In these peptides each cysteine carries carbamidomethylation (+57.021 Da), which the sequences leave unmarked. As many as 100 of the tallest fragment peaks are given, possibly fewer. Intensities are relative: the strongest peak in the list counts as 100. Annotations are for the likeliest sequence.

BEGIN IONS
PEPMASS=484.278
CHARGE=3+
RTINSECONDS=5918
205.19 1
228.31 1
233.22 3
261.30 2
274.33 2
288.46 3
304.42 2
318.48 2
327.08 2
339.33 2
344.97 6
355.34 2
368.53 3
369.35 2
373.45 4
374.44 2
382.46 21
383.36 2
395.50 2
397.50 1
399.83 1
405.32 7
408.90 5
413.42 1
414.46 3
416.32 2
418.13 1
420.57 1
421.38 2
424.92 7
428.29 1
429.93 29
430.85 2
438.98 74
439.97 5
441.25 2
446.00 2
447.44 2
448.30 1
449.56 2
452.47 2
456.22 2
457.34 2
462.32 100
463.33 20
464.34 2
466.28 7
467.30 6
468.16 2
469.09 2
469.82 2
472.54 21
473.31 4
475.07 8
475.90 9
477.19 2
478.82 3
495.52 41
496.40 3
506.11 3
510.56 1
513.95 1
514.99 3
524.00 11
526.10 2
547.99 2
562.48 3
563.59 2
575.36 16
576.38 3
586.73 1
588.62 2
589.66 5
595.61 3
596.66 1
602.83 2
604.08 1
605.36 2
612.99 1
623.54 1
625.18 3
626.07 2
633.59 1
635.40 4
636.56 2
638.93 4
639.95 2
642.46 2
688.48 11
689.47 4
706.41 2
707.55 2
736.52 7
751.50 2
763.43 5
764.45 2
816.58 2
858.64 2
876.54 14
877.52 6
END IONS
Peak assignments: 274.33 is y(2) | 382.46 is b(7)^2 | 405.32 is y(3) | 408.90 is y(7)^2 | 429.93 is b(8)-H2O^2 | 438.98 is b(8)^2 | 462.32 is y(4) | 463.33 is y(4) M+1 | 495.52 is b(9)^2 | 524.00 is b(10)^2 | 575.36 is y(5) | 576.38 is y(5) M+1 | 635.40 is b(6) | 636.56 is b(6) M+1 | 638.93 is b(12)^2 | 688.48 is y(6) | 689.47 is y(6) M+1 | 763.43 is b(7) | 764.45 is b(7) M+1 | 816.58 is y(7) | 876.54 is b(8) | 877.52 is b(8) M+1
Leading candidate: SHSIPIQLLGMVR
P(correct): 99%
Intensity explained: 64%
Cleavages seen: 7 of 12
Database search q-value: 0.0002
Protein match: ATP-dependent (S)-NAD(P)H-hydrate dehydratase (A0A8W8LG65)
Residues whose order the peaks leave open: S1-I6

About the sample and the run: The sample originates from Magallana gigas. Sample details: material: gill mitochondria; extract: phosphoprotein-enriched mitochondrial proteins. Digestion enzyme: trypsin. These are CID spectra. Fragment masses are of low resolution, good to about 0.5 m/z.